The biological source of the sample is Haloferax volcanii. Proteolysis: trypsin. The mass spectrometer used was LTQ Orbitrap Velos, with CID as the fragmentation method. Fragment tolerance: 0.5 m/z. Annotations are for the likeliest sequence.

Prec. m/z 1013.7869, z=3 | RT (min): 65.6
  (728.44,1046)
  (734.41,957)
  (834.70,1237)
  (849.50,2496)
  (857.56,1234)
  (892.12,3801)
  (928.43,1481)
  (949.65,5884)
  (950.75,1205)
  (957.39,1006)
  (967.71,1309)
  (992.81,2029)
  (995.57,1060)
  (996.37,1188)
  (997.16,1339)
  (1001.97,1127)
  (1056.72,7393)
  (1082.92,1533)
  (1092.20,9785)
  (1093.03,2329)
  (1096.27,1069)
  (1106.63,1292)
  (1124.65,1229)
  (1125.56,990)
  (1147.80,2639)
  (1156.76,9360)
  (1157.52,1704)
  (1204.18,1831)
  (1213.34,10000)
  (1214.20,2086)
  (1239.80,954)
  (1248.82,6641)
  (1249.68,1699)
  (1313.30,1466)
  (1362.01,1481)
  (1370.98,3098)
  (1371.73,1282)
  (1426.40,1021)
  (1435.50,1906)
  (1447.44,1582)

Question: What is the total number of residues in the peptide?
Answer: 27 residues in total.

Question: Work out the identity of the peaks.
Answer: 1213.34 (y21²⁺), 1092.20 (y19²⁺), 1156.76 (y20²⁺), 1056.72 (y18²⁺), 1248.82 (y22²⁺), 949.65 (y16²⁺), 892.12 (y15²⁺), 1370.98 (y24²⁺), 849.50 (y7), 1435.50 (y25²⁺), 1447.44 (b26²⁺), 928.43 (b9), 1313.30 (y23²⁺), 967.71 (b17²⁺), 1106.63 (y10), 834.70 (y14²⁺), 857.56 (b8), 1124.65 (b11-H2O), 996.37 (b18²⁺), 1096.27 (b20²⁺), 728.44 (b7), 957.39 (y25³⁺), 1125.56 (b11-H2O isotope), 734.41 (y6), 1239.80 (y22-H2O²⁺ or b12-H2O)

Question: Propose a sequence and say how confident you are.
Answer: GLEDEALEATLDDREM[+15.9949]EGSIDDEETIK, 99%

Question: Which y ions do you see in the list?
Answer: y6, y7, y10, y14, y15, y16, y18, y19, y20, y21, y22, y23, y24 and y25.